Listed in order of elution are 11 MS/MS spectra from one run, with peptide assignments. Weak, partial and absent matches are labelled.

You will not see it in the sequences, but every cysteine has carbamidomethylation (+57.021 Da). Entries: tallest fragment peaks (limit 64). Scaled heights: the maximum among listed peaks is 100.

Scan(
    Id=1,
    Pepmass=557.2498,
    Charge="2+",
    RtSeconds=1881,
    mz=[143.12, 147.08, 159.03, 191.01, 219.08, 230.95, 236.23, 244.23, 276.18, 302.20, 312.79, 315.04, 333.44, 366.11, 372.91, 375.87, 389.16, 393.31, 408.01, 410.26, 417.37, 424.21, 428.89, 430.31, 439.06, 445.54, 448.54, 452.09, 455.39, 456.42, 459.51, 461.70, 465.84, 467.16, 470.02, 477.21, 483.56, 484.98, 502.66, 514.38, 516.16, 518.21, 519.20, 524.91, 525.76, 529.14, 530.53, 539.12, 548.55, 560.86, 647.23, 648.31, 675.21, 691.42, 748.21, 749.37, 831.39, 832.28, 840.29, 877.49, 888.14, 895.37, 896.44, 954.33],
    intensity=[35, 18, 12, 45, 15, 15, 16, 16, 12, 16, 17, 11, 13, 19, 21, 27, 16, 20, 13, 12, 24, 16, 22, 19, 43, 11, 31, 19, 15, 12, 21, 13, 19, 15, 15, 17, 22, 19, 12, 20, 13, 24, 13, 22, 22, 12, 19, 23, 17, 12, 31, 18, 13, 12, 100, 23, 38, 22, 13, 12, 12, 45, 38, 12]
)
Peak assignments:
m/z 389.16: y3 +TIR
m/z 518.21: y4 +E
m/z 647.23: y5 +E
m/z 748.21: y6 +T
m/z 895.37: y7 +M(ox)
m/z 448.54: y7 2+
m/z 219.08: b2 +SM
m/z 366.11: b3 +M(ox)
m/z 467.16: b4 +T
m/z 191.01: a2
m/z 749.37: y6 isotope
Leading candidate: SMM(ox)TEETIR
Estimated confidence: medium, 65%
Runners-up: something unlisted (very low, 35%)

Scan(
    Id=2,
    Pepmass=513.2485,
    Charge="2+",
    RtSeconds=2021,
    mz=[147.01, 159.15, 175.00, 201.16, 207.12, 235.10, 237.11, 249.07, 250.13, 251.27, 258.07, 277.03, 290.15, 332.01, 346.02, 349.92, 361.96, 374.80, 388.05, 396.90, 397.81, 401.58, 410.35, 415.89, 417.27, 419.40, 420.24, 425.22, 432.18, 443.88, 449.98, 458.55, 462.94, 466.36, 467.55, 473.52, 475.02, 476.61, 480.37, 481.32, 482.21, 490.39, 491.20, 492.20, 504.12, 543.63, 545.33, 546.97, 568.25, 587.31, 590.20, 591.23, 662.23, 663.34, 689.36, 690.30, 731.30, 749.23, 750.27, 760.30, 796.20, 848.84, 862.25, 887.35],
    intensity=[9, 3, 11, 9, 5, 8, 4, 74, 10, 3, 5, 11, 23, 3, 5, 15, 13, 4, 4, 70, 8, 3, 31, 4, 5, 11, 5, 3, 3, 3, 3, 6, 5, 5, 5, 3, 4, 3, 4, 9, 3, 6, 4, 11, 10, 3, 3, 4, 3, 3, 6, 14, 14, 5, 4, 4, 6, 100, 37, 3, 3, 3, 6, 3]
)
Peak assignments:
m/z 175.00: y1 +R
m/z 290.15: y2 +D
m/z 492.20: y4 +SD
m/z 591.23: y5 +V
m/z 662.23: y6 +A
m/z 749.23: y7 +S
m/z 862.25: y8 +I
m/z 277.03: b2 +YI
m/z 388.05: y3-NH3
m/z 731.30: y7-H2O
m/z 346.02: b3-H2O
m/z 249.07: a2
m/z 504.12: precursor-H2O 2+
m/z 663.34: y6 isotope
m/z 750.27: y7 isotope
Leading candidate: YISAVSDDR
Estimated confidence: fairly high, 95%
PTMs: none
Cleavages seen: 7 of 8
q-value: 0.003

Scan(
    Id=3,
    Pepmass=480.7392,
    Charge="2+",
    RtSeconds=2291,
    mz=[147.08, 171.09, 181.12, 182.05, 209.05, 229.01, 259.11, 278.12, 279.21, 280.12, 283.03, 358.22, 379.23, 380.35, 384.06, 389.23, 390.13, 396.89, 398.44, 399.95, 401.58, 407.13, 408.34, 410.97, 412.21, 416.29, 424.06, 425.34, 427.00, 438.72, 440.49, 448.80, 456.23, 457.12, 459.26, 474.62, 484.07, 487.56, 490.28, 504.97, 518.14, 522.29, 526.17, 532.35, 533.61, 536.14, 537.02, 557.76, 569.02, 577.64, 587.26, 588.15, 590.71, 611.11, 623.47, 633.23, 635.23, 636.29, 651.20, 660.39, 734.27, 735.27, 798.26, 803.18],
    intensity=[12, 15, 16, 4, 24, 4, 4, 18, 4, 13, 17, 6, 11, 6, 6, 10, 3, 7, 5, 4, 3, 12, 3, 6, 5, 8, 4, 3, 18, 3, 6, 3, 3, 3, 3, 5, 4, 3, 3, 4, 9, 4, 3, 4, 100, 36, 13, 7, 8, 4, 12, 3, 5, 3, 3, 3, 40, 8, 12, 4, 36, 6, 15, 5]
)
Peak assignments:
m/z 147.08: y1 +K
m/z 278.12: y2 +M
m/z 407.13: y3 +E
m/z 536.14: y4 +E
m/z 635.23: y5 +V
m/z 734.27: y6 +V
m/z 518.14: y4-H2O
m/z 209.05: b2-H2O
m/z 537.02: y4 isotope
m/z 636.29: y5 isotope
m/z 735.27: y6 isotope
Leading candidate: EPVVEEMK
Estimated confidence: high, 99%
PTMs: none
Cleavages seen: 6 of 7
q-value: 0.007

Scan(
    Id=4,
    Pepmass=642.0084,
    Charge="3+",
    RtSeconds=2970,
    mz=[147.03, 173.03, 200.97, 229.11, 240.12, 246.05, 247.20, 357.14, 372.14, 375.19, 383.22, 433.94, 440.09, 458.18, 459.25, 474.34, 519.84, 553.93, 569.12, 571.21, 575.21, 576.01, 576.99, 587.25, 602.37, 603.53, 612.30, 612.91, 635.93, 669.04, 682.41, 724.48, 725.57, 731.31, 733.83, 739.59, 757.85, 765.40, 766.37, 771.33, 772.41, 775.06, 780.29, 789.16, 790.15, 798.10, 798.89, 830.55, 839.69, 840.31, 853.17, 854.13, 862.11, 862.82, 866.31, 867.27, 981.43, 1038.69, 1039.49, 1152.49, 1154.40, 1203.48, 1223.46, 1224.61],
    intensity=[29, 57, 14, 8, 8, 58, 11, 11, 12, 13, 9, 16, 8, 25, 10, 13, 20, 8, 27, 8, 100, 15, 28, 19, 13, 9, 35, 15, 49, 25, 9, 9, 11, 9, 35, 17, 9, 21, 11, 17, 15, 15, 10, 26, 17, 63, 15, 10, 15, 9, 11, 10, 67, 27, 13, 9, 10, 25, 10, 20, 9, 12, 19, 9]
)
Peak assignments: none made
Leading candidate: unknown

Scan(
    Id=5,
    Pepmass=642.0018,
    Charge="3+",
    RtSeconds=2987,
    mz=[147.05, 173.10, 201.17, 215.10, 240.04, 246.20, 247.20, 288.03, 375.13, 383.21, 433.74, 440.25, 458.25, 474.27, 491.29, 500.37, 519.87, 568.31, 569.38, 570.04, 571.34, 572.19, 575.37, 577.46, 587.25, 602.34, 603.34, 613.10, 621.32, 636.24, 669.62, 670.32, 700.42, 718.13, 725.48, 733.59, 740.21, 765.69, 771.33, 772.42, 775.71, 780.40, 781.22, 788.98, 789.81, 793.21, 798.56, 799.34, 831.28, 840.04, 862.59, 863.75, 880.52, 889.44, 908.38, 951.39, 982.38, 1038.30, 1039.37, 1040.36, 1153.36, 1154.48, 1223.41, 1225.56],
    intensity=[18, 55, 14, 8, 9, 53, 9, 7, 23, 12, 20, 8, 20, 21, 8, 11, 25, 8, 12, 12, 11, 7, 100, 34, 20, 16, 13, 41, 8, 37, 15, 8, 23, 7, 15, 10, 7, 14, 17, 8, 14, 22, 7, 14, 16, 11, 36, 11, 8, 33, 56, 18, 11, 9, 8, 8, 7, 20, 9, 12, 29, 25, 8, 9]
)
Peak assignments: none made
Leading candidate: no confident match

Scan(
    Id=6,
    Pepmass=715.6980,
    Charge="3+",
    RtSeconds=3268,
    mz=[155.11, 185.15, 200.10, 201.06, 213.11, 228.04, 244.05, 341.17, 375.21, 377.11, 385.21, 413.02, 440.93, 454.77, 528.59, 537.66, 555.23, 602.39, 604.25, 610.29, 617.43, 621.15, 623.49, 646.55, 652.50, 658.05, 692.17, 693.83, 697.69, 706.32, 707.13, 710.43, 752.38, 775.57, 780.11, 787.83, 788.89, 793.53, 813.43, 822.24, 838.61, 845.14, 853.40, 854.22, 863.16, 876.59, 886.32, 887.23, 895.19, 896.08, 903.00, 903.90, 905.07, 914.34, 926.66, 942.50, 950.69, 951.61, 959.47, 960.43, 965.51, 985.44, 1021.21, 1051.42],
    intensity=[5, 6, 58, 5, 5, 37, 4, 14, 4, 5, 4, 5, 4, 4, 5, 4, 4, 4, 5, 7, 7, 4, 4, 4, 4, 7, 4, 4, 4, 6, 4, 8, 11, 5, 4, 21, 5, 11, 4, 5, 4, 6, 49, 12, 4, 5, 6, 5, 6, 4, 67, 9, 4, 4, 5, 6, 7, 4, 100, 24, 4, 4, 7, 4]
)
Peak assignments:
m/z 377.11: y3 +TEK
m/z 710.43: y6 +YGL
m/z 1051.42: y9 +RGQ
m/z 752.38: y13 2+
m/z 787.83: y14 2+ +A
m/z 853.40: y15 2+ +M
m/z 903.00: y16 2+ +V
m/z 959.47: y17 2+ +I
m/z 228.04: b2 +NI
m/z 341.17: b3 +I
m/z 886.32: b8
m/z 200.10: a2
Leading candidate: NIIVMADEAHRGQYGLTEK
Estimated confidence: high, 99%
PTMs: none
Cleavages seen: 9 of 18
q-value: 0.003

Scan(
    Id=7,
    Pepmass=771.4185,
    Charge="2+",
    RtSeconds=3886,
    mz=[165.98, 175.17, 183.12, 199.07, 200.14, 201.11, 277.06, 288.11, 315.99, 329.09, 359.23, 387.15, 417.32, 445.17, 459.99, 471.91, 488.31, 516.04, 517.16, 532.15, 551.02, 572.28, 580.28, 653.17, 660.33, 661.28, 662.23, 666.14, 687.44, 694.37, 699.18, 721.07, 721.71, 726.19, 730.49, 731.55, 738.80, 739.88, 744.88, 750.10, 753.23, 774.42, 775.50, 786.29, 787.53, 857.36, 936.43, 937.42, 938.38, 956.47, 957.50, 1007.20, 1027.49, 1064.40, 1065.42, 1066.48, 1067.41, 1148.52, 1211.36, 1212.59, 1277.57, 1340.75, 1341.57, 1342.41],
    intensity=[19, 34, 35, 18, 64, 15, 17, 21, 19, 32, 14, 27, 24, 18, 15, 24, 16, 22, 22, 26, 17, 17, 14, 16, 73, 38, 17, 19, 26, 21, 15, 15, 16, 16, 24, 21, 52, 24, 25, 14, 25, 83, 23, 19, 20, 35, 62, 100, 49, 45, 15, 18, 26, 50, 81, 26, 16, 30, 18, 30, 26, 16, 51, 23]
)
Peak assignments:
m/z 175.17: y1 +R
m/z 572.28: y5
m/z 687.44: y6 +D
m/z 786.29: y7 +V
m/z 857.36: y8 +A
m/z 956.47: y9 +V
m/z 1027.49: y10 +A
m/z 1211.36: b12
m/z 957.50: y9 isotope
Leading candidate: LANDTAVAVDQLGVR
Estimated confidence: fairly high, 90%
PTMs: none
Cleavages seen: 8 of 14
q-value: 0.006

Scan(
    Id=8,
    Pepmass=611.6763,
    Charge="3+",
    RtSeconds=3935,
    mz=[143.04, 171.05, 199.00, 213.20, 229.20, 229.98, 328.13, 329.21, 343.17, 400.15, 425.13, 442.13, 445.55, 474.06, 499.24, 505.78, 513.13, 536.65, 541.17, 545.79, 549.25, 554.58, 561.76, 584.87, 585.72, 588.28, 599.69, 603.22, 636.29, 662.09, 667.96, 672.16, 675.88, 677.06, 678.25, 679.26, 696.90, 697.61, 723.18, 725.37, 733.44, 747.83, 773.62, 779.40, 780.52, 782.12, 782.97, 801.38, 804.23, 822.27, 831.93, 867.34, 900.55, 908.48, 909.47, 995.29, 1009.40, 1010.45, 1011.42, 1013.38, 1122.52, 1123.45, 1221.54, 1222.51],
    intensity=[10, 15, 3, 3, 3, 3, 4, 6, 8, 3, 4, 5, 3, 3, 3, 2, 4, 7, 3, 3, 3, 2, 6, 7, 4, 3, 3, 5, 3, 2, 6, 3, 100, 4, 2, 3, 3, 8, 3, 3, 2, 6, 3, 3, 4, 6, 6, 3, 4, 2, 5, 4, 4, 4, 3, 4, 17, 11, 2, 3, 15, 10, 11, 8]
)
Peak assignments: none made
Leading candidate: none found

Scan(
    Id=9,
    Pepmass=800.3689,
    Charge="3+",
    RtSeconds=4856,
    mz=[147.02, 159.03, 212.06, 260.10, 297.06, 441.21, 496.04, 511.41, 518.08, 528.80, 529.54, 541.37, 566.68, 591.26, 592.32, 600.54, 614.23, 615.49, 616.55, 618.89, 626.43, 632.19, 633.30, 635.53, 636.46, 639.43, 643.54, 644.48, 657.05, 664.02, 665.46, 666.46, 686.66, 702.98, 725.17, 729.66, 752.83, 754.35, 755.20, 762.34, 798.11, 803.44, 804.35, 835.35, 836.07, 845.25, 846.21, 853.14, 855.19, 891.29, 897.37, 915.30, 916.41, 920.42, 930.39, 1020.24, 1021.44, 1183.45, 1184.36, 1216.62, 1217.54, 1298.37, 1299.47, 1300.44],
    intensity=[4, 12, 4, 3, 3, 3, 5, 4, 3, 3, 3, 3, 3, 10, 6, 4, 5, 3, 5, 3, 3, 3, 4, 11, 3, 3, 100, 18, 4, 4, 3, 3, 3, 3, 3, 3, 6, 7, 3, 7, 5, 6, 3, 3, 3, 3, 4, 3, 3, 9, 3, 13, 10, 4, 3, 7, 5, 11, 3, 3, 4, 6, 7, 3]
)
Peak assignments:
m/z 147.02: y1 +K
m/z 260.10: y2 +I
m/z 633.30: y5 +EDE
m/z 762.34: y6 +E
m/z 891.29: y7 +E
m/z 1020.24: y8 +E
m/z 1183.45: y9 +Y
m/z 1298.37: y10 +D
m/z 591.26: b5
m/z 915.30: b8 +PNI
m/z 1216.62: b10 +WD
m/z 297.06: b3-H2O
m/z 897.37: b8-H2O
m/z 159.03: immonium W
m/z 916.41: b8 isotope
m/z 1184.36: y9 isotope
Leading candidate: KADLYPNIWDYEEEEDEIK
Estimated confidence: high, 99%
PTMs: none
Cleavages seen: 10 of 18
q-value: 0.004

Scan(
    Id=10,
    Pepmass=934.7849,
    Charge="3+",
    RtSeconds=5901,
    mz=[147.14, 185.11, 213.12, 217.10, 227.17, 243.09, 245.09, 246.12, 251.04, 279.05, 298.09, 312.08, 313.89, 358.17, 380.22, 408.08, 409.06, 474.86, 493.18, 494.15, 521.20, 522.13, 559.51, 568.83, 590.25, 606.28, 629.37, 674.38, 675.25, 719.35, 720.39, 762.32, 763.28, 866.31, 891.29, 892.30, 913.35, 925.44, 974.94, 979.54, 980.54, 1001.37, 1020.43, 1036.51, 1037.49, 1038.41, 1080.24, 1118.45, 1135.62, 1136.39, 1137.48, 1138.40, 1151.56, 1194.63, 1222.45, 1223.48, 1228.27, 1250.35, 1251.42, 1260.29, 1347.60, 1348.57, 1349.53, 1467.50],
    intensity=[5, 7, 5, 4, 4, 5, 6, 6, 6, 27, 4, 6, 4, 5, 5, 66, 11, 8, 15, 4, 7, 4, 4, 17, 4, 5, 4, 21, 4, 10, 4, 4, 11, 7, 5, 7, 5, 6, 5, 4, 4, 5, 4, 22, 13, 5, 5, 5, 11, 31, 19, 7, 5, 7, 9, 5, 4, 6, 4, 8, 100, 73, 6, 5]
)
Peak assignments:
m/z 147.14: y1 +K
m/z 246.12: y2 +V
m/z 474.86: y4 +ND
m/z 763.28: y7 +SNS
m/z 892.30: y8 +E
m/z 1136.39: y10 +PF
m/z 568.83: y10 2+
m/z 1467.50: y13 +DSE
m/z 762.32: b6
m/z 925.44: b7 +Y
m/z 1151.56: b9 +IL
m/z 1222.45: b10 +A
m/z 1118.45: y10-H2O
m/z 1137.48: y10 isotope
m/z 1223.48: b10 isotope
Leading candidate: EKFDLEYILAIDSEPFESNSNDVK
Estimated confidence: fairly high, 90%
PTMs: none
Cleavages seen: 11 of 23
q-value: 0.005

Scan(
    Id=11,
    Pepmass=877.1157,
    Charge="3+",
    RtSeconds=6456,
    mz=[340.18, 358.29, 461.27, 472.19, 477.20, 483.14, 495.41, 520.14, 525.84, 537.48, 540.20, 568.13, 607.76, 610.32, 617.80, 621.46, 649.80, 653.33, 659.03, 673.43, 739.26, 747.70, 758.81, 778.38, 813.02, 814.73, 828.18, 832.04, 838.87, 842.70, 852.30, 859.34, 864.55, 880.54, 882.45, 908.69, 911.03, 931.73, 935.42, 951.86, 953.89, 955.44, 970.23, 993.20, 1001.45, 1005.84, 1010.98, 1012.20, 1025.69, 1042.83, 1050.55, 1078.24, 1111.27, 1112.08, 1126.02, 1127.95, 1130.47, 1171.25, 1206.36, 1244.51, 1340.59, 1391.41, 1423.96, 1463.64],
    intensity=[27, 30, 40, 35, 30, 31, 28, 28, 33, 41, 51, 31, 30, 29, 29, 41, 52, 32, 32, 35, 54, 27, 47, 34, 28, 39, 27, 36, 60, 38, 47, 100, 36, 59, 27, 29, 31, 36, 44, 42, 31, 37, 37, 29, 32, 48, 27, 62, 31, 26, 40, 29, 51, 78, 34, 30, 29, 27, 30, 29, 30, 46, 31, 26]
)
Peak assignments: none made
Leading candidate: unassigned

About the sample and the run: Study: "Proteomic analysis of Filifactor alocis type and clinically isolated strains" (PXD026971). Taxonomy: Filifactor alocis. Plate-grown cells (FAA, anaerobic, 3 days) suspended in PBS, digested with PreOmics iST kit; nano-LC C18 (EASY-Spray) 110 min gradient, Orbitrap Fusion DDA, HCD ion trap MS/MS; pooled reference sample for Progenesis label-free quantification. Sample conditions: material: cells; medium: fastidious anaerobe agar; time: 3 days; extract: tryptic digest (PreOmics iST). Proteins were subjected to digestion with trypsin. Fragmentation: HCD; instrument: Orbitrap Fusion. Fragment tolerance: 0.5 m/z.